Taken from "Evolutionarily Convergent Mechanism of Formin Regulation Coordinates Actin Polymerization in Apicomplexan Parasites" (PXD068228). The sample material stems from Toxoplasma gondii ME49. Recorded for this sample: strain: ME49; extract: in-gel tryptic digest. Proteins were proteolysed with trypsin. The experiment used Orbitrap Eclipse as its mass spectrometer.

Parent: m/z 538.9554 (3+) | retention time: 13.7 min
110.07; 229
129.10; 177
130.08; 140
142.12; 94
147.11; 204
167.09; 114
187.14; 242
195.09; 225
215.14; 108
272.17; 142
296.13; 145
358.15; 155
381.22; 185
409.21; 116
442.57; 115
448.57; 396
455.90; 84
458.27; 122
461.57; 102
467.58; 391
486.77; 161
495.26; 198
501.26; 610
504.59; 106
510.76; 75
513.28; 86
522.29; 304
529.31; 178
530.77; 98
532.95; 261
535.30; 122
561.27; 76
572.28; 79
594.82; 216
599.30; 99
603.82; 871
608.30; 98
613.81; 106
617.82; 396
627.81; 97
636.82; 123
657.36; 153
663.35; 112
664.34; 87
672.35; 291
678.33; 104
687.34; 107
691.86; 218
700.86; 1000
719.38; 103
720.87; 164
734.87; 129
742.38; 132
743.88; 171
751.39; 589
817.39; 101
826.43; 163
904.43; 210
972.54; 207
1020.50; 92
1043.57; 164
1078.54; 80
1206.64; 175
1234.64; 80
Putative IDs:
1. LTGHYAPRPSPGPHK, confident
Monoisotopic mass: 1613.8427 Da | Mass error: +1.1 ppm | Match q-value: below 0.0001 | From protein: Ribosomal protein RPS4 (RPS4, A0A125YYJ1) | Location: 72-86 | Species: Toxoplasma gondii | Residues the ladder does not order: P7-R8, P9-S10, P11-G12, P13-H14
Annotation: y1 147.11; y3 381.22; y5 535.30; y7 719.38; y9 972.54; y9²⁺ 486.77; y10 1043.57; y10²⁺ 522.29; y11 1206.64; y11²⁺ 603.82; y12²⁺ 672.35; y12³⁺ 448.57; y13²⁺ 700.86; y13³⁺ 467.58; y14²⁺ 751.39; y14³⁺ 501.26; b2 215.14; b4 409.21; b5 572.28; b12 1234.64; b12²⁺ 617.82; b14²⁺ 734.87; y1-H2O 129.10; y1-NH3 130.08; y10-H2O²⁺ 513.28; y11-H2O²⁺ 594.82; y12-H2O²⁺ 663.35; y13-H2O²⁺ 691.86; y14-H2O²⁺ 742.38; a2 187.14; precursor-H2O³⁺ 532.95; int GH-CO 167.09; int GH 195.09; int TGH 296.13; int GHY 358.15; immonium H 110.07